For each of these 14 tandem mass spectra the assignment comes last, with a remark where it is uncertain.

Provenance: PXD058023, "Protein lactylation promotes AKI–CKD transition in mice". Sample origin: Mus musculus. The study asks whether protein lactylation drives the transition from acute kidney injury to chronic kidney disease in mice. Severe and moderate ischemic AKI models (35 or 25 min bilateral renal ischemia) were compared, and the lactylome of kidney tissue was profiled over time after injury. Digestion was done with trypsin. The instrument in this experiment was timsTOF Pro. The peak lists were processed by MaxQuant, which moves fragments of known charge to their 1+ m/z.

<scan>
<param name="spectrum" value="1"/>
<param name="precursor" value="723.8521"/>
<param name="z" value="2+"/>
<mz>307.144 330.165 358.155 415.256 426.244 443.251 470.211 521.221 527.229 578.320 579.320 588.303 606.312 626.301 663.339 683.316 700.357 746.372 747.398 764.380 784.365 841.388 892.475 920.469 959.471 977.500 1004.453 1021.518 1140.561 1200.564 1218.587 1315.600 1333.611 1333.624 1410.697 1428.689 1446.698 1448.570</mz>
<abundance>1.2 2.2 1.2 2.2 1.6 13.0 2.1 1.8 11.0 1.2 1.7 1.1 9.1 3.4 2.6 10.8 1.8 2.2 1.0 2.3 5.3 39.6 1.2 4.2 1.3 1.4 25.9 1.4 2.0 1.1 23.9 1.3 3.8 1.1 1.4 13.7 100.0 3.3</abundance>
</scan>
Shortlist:
- LDK(hib)YGTGVGYC(cam)K: 90%
Mass error: +2.5 ppm
From protein: Acyl-CoA dehydrogenase family member 11 (Acad11, Q80XL6)
Stretches of unproven order: C11-K12
Peak identities:
y2 307.14
y3 470.21
y4 527.23
y5 626.30
y6 683.32
y7 784.37
y8 841.39
y9 1004.45
y10 1218.59
y11 1333.61
b3 443.25
b4 606.31
b5 663.34
b6 764.38
b8 920.47
b9 977.50
b10 1140.56
y10-H2O 1200.56
y11-H2O 1315.60
b4-H2O 588.30
b6-H2O 746.37
b9-H2O 959.47
a3 415.26
a4 578.32
a8 892.48
parent 1446.70
int DK(hib) 330.17

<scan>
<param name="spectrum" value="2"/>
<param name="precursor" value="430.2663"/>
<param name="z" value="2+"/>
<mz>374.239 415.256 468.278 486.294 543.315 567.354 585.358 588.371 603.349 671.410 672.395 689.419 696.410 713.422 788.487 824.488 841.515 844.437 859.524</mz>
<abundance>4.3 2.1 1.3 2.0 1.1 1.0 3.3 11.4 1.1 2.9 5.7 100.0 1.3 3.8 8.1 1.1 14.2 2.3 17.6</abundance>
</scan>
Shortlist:
- AVTK(hib)VQK: 90%
Mass error: +0.7 ppm
Stretches of unproven order: none
Peak identities:
y3 374.24
y4 588.37
y5 689.42
y6 788.49
b4 486.29
b5 585.36
b6 713.42
y5-H2O 671.41
y5-NH3 672.40
b4-H2O 468.28
b5-H2O 567.35
parent 859.52
int VTK(hib) 415.26
int TK(hib)VQ 543.32

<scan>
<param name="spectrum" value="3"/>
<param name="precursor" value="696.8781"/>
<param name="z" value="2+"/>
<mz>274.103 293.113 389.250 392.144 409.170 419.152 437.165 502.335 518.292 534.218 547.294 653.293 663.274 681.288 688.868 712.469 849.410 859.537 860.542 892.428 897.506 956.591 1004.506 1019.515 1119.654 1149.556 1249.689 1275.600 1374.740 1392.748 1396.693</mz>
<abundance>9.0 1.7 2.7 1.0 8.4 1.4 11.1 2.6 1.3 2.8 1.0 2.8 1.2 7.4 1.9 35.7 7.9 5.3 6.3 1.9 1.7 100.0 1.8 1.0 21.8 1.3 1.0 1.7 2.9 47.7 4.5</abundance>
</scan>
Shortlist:
- SGEYPFPLIK(hib)R: 90%
Mass error: -2.3 ppm
From protein: Medium-chain specific acyl-CoA dehydrogenase, mitochondrial (Acadm, P45952)
Stretches of unproven order: S1-E3, P7-L8, K10-R11
Peak identities:
y2 389.25
y3 502.34
y5 712.47
y6 859.54
y7 956.59
y8 1119.65
b3 274.10
b4 437.17
b5 534.22
b6 681.29
b9 1004.51
b4-H2O 419.15
b6-H2O 663.27
a4 409.17
a6 653.29
parent 1392.75
int EY 293.11

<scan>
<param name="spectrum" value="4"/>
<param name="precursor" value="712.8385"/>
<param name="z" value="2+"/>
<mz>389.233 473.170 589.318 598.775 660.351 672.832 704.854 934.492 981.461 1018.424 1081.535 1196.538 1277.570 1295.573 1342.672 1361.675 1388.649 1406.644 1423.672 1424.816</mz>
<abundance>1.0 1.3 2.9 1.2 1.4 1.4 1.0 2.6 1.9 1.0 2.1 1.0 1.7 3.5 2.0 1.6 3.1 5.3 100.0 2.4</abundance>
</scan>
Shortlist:
- EVDM(ox)MK(hib)EALEK: 40%
- another sequence or form: 60%
Peak identities:
y3 389.23
y5 589.32
y7 934.49
y8 1081.54
y9 1196.54
y9^2+ 598.78
b4-H2O 473.17
b8-H2O 1018.42

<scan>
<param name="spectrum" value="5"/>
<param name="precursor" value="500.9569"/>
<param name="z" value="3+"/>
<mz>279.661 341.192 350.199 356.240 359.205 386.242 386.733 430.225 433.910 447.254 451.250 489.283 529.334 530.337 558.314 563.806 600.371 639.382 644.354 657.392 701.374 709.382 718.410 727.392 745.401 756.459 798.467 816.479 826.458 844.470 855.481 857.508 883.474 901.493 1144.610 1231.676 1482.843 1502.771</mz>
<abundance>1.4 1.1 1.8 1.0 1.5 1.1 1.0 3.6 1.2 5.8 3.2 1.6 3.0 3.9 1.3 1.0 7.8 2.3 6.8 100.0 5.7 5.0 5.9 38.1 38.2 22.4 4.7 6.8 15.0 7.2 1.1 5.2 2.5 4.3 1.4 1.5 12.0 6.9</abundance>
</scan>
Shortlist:
- RLC(cam)K(hib)TVGATALPK: 90%
Mass error: -0.3 ppm
Stretches of unproven order: R1-L2, T9-A10, L11-K13
Peak identities:
y5 529.33
y6 600.37
y7 657.39
y8 756.46
y9 857.51
y11 1231.68
b3 430.23
b4 644.35
b5 745.40
b6 844.47
b7 901.49
b7^2+ 451.25
b10 1144.61
y7-H2O 639.38
b5-H2O 727.39
b6-H2O 826.46
b7-H2O 883.47
b10-H2O^2+ 563.81
a6 816.48

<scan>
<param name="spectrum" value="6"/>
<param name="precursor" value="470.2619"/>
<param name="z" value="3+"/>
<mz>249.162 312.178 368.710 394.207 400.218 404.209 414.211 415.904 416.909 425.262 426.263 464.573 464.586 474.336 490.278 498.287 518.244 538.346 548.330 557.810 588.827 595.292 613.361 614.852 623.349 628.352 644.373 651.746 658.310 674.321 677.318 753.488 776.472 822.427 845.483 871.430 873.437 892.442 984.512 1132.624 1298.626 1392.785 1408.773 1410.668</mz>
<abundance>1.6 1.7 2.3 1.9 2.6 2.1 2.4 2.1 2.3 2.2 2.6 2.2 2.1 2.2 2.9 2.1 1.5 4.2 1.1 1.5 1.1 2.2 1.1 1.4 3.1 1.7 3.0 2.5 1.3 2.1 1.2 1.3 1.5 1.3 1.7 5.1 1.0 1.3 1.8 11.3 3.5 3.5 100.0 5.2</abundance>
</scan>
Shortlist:
- YLHENK(hib)IIHR: 85%
- another sequence or form: 15%
Mass error: +1.1 ppm
From protein: Inhibitor of nuclear factor kappa-B kinase subunit alpha (Chuk, Q60680)
Stretches of unproven order: E4-K6, H9-R10
Peak identities:
y2 312.18
y3 425.26
y4 538.35
y7^2+ 498.29
y8 1132.62
y9^2+ 623.35
y9^3+ 415.90
b3 414.21
b6 871.43
b7 984.51
y8-H2O^2+ 557.81
a2 249.16
parent-NH3^3+ 464.59
parent 1408.77

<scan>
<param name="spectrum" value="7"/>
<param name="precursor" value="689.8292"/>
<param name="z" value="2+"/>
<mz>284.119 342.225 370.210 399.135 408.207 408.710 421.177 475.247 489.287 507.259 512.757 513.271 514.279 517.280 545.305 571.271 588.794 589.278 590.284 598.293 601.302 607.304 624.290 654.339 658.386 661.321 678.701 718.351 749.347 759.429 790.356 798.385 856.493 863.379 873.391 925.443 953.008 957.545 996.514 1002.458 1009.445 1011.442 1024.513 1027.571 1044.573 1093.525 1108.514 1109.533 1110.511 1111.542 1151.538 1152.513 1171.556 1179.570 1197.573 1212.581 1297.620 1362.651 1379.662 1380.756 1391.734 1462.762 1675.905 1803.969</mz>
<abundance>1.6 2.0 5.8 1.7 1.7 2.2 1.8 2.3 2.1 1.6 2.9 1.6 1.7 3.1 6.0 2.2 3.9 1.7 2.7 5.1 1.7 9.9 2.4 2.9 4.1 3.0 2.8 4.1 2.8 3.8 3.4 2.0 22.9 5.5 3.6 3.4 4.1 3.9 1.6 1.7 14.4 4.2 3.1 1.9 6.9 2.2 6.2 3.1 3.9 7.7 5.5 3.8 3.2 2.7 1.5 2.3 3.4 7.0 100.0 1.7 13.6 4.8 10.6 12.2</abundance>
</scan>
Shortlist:
- GAAAVFNM(ox)SYFGK: 80%
- another sequence or form: 20%
Peak identities:
y5 601.30
y8 1009.45
y9 1108.51
y10 1179.57
y10^2+ 590.28
y12^2+ 661.32
b5 370.21
b6 517.28
y7-CH4SO 798.39
b10-NH3 1011.44
a6 489.29

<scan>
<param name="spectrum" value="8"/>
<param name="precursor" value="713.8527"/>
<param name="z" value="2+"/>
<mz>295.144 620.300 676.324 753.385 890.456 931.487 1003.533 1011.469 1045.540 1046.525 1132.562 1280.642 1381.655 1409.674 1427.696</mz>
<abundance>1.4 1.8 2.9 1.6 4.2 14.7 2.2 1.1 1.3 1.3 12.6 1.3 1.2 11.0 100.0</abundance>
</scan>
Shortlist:
- FFSNPK(hib)DFNPK: 40%
- another sequence or form: 60%
Peak identities:
y5 620.30
y7 931.49
y9 1132.56
b2 295.14

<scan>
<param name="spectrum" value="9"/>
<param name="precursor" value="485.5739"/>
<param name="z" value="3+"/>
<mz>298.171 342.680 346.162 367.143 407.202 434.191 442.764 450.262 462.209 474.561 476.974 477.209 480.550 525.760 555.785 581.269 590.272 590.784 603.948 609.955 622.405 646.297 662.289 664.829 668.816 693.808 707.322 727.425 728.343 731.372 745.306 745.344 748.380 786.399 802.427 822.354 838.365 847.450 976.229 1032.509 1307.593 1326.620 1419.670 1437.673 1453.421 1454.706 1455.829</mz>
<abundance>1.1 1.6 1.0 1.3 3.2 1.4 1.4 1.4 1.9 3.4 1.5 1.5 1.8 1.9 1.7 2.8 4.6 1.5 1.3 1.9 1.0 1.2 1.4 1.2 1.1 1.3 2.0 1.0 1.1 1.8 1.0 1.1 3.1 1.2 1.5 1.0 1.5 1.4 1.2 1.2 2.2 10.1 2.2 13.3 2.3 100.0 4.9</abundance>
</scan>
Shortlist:
- KFEK(hib)EYHTMR: 85%
- another sequence or form: 15%
Mass error: -1.7 ppm
From protein: Rab GTPase-activating protein 1 (Rabgap1, A2AWA9)
Stretches of unproven order: K4-E5, Y6-H7, T8-R10
Peak identities:
y3 407.20
y5 707.32
y7^2+ 525.76
y8^2+ 590.27
y9 1326.62
b5 748.38
y8-H2O^2+ 581.27
parent 1454.71

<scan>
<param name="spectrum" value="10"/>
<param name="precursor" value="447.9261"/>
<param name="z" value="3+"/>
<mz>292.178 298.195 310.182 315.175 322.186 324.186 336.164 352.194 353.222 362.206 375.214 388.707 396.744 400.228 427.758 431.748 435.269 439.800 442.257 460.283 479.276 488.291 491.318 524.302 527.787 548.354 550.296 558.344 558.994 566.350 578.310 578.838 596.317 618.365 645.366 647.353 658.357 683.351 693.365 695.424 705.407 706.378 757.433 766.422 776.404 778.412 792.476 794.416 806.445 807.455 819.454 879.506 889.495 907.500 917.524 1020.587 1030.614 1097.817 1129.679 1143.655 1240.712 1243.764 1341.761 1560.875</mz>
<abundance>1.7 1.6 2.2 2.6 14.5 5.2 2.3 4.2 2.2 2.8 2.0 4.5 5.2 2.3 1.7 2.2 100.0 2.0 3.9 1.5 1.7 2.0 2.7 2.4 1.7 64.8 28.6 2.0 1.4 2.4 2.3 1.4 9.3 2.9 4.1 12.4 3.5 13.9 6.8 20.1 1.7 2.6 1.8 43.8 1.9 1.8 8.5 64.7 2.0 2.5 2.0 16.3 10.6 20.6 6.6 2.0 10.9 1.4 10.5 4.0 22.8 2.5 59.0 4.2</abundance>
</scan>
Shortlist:
- TPHK(hib)PFLLFR: 90%
Mass error: -3.0 ppm
From protein: Long-chain fatty acid transport protein 2 (Slc27a2, O35488)
Stretches of unproven order: F9-R10
Peak identities:
y2 322.19
y3 435.27
y4 548.35
y5 695.42
y6 792.48
y6^2+ 396.74
y8 1143.66
y9 1240.71
b3 336.16
b4 550.30
b5 647.35
b6 794.42
b7 907.50
b8 1020.59
b5-H2O^2+ 315.18
b6-H2O 776.40
b6-H2O^2+ 388.71
b7-H2O 889.50
a6 766.42
a7 879.51
parent-NH3^3+ 442.26
parent 1341.76
int HK(hib) 352.19
int HK(hib)PF 596.32
int PFLLF 618.37
int PHK(hib)PF 693.37

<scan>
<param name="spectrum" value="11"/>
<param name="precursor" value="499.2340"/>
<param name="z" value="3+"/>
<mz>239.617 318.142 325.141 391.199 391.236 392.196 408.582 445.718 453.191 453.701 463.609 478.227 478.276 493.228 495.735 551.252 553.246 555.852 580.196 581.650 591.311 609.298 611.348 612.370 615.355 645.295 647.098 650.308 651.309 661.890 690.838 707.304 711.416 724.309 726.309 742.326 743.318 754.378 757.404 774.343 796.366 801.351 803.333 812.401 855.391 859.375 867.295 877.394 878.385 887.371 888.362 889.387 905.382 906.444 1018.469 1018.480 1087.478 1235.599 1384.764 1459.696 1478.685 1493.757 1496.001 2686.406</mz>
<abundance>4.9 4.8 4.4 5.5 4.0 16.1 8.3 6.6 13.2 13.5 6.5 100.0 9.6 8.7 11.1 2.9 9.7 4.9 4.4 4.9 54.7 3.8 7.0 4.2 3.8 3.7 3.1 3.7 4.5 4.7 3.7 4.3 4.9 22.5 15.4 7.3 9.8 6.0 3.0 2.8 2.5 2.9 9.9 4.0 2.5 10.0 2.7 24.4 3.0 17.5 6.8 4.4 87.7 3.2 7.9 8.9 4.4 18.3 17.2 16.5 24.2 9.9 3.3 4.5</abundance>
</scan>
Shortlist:
- EMHK(lac)SGYLSSER: 40%
- another sequence or form: 60%
Peak identities:
y3 391.20
y4 478.23
y4^2+ 239.62
y5 591.31
y6 754.38
y10 1235.60
b6 742.33
b7 905.38
b7^2+ 453.19
b8 1018.47
b9^2+ 553.25
y10-H2O^2+ 609.30
b6-H2O 724.31
b7-H2O 887.37
b7-NH3 888.36
b9-H2O 1087.48
a7 877.39
parent-H2O^3+ 493.23

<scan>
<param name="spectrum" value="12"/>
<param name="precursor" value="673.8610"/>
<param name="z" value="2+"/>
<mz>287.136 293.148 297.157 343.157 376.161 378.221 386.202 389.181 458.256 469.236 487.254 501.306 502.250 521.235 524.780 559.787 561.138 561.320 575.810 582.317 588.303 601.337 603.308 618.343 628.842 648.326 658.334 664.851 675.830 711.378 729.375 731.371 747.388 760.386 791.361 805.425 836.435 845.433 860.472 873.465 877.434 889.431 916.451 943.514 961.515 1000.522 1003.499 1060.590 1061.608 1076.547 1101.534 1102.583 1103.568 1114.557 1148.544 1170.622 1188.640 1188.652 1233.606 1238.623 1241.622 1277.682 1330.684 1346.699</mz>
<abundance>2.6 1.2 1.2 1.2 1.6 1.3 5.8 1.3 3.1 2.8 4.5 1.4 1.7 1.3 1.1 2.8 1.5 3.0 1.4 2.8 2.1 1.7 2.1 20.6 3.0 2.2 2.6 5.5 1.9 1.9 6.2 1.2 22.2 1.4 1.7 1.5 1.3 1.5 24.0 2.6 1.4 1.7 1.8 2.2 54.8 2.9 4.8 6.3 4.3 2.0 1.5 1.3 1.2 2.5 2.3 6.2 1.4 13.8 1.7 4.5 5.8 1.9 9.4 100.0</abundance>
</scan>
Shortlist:
- ASQVTLEGDK(lac)VK: 90%
Mass error: -1.1 ppm
Stretches of unproven order: A1-S2, D9-K10, V11-K12
Peak identities:
y4 561.32
y5 618.34
y6 747.39
y7 860.47
y8 961.52
y9 1060.59
y10 1188.65
b3 287.14
b4 386.20
b5 487.25
b7 729.38
b10 1101.53
y8-H2O 943.51
y10-H2O 1170.62
b5-H2O 469.24
b6-H2O 582.32
b7-H2O 711.38
parent-H2O^2+ 664.85

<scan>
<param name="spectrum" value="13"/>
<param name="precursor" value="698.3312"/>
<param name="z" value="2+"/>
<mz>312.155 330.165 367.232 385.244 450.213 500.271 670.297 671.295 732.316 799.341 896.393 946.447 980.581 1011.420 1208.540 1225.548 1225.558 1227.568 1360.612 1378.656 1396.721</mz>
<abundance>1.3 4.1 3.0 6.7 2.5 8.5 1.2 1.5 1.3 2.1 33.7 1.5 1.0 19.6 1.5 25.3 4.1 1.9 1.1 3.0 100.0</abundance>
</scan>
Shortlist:
- GIK(hib)DPEGYFHF: 90%
Mass error: -2.0 ppm
From protein: Acyl-coenzyme A synthetase ACSM2, mitochondrial (Acsm2, Q8K0L3)
Stretches of unproven order: G1-I2, G7-Y8, F9-F11
Peak identities:
y3 450.21
y5 670.30
y6 799.34
y7 896.39
y8 1011.42
y9 1225.55
b3 385.24
b4 500.27
b8 946.45
b3-H2O 367.23
int K(hib)D 330.17

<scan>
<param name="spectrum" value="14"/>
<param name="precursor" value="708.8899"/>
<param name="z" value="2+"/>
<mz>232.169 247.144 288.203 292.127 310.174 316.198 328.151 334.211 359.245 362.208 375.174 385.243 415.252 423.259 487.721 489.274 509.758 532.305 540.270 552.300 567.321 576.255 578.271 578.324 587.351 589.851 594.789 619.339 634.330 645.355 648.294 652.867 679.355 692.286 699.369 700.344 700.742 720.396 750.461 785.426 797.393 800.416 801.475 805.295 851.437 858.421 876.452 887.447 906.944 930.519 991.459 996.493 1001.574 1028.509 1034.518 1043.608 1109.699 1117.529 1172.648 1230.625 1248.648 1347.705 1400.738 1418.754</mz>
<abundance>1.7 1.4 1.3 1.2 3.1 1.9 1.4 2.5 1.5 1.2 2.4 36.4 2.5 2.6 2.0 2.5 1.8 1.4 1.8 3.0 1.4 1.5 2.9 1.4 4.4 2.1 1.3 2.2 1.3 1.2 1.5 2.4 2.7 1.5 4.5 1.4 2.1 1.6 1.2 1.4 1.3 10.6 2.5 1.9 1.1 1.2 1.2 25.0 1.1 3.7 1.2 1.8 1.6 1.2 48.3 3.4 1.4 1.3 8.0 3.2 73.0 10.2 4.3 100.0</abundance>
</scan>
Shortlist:
- IMELEK(hib)DLALR: 40%
- another sequence or form: 60%
Peak identities:
y2 288.20
y3 359.25
y5 587.35
y6 801.48
y7 930.52
y8 1043.61
y9 1172.65
y9-NH3^2+ 578.32